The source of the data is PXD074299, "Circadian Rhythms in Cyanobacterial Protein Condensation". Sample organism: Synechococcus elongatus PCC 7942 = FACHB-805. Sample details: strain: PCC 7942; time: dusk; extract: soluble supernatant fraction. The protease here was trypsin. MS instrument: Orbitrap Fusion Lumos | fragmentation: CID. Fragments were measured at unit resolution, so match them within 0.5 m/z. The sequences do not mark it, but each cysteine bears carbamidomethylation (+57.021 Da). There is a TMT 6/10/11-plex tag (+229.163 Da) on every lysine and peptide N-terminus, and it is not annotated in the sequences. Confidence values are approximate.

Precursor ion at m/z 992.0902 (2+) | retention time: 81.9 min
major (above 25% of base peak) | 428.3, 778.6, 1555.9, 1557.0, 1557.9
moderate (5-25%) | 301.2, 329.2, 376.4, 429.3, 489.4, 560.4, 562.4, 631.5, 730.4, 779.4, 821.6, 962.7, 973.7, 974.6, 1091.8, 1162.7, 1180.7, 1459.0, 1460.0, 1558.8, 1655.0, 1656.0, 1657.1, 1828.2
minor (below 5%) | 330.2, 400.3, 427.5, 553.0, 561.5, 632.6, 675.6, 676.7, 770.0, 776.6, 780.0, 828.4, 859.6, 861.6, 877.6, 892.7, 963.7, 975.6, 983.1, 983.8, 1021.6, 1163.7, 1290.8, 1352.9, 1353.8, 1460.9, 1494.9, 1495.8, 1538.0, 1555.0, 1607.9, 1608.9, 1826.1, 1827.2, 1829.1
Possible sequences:
- VVPPAQAETMVAALK - 99%
PTMs: only the fixed ones; Cleavages seen: 12 of 14; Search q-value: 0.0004; Precursor neutral mass: 1982.166 Da; Order not shown by the fragments: P4-A5, M10-V11
Annotated peaks:
  301.2 a1
  329.2 b1
  376.4 y1
  400.3 a2
  428.3 b2
  429.3 b2 M+1
  489.4 y2
  560.4 y3
  561.5 y3 M+1
  631.5 y4
  632.6 y4 M+1
  675.6 b5-18
  778.6 y13^2+
  821.6 b6
  861.6 y6
  892.7 b7
  962.7 y7
  963.7 y7 M+1
  1021.6 b8
  1091.8 y8
  1162.7 y9
  1163.7 y9 M+1
  1290.8 y10
  1352.9 b11
  1353.8 b11 M+1
  1459.0 y12
  1460.0 y12 M+1
  1494.9 b13
  1495.8 b13 M+1
  1538.0 y13-18
  1555.9 y13
  1557.0 y13 M+1
  1607.9 b14
  1608.9 b14 M+1
  1655.0 y14
  1656.0 y14 M+1